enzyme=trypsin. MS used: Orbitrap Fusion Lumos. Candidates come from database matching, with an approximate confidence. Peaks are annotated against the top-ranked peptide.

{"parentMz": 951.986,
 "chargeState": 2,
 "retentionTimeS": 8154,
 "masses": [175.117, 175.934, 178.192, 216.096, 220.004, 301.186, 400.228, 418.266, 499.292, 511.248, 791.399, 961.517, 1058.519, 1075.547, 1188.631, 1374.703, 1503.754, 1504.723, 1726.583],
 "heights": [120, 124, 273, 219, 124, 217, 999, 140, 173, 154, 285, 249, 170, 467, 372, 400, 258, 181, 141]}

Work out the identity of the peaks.
m/z 175.117: y1
m/z 400.228: y3
m/z 499.292: y4
m/z 791.399: y6
m/z 961.517: y8
m/z 1075.547: y9
m/z 1188.631: y10
m/z 1374.703: y11
m/z 216.096: b3
m/z 1503.754: b14
m/z 1058.519: y9-NH3
m/z 511.248: b6-H2O

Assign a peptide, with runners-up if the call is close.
{"TGGIAEWLNGLEYVPQR": "99%"}

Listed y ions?
y1, y3, y4, y6, y8, y9, y10 and y11.

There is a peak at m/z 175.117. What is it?
Assignment for m/z 175.117: y1, i.e. the last residue (R), charge 1+.

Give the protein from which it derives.
Sestrin-3 (SESN3, P58005), residues 135 to 151.

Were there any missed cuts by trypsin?
No missed cleavages.